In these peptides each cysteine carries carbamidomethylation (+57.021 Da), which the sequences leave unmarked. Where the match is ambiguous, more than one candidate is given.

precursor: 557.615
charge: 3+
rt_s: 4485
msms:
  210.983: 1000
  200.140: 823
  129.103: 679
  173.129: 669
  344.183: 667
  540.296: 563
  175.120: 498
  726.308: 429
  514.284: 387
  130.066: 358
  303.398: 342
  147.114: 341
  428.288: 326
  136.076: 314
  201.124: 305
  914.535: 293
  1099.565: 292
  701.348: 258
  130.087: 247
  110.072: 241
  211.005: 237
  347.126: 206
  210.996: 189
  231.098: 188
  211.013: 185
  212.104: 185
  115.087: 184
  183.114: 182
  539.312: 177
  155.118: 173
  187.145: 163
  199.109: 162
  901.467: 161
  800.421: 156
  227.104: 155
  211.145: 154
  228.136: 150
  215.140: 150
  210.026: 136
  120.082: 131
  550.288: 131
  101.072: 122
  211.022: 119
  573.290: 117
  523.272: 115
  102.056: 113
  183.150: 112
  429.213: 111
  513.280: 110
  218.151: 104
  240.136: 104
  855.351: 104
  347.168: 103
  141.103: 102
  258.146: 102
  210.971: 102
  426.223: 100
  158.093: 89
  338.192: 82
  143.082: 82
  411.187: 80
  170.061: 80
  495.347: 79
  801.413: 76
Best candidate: NITENPTTVQFNHR
Confidence: very high, 99%
Other candidates: none in contention
PTMs: none
Theoretical neutral mass: 1669.8172 Da
Bond coverage: 8 of 13
From protein: RE54691p (Dmel\CG3803, Q9W1F5)
Neutral mass: 1669.823 Da
Order taken from the database: N1-I2, T3-N5, P6-T7, N12-H13
Labelled peaks:
mz,ion
200.140,a2
344.183,int ITE
175.120,y1
1099.565,y9
701.348,y5
110.072,imm H
901.467,y7
800.421,y6
228.136,b2
120.082,imm F
550.288,y9++
101.072,imm Q
573.290,y4
102.056,imm E
426.223,y3
158.093,y1-NH3

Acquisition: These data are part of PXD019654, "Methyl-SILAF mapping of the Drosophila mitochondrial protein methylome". Sample from Drosophila melanogaster. The enzyme used for digestion was trypsin. Note that fragmentation was by HCD.